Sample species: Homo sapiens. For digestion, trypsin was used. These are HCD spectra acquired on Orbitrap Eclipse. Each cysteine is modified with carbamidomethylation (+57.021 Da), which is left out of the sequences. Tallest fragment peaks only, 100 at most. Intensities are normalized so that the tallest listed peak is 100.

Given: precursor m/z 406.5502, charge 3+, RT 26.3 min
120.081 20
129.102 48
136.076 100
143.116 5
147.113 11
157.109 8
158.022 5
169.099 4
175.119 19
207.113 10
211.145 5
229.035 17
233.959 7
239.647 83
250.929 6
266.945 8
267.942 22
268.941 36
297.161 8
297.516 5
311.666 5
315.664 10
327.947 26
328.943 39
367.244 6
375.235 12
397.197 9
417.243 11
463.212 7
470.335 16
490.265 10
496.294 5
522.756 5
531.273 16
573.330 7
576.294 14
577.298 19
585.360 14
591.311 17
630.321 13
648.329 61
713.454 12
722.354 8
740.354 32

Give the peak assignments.
175.119 y1 +R, 239.647 y3 2+ +FR, 297.161 y4 2+ +D, 722.354 y5 +E, 531.273 y8 2+ +PLE, 367.244 b3 +RPL, 496.294 b4 +E, 740.354 b6 +ED, 157.109 y1-H2O, 576.294 y4-NH3, 522.756 y8-NH3 2+, 120.081 F immonium

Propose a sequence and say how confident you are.
RPLEEDFRR
Reliability: 99%

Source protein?
RNA-binding protein 12B (RBM12B, Q8IXT5), residues 629 to 637.

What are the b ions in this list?
b3, b4 and b6.

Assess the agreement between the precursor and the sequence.
The calculated value is m/z 406.5510, and the resulting error is -2.0 ppm.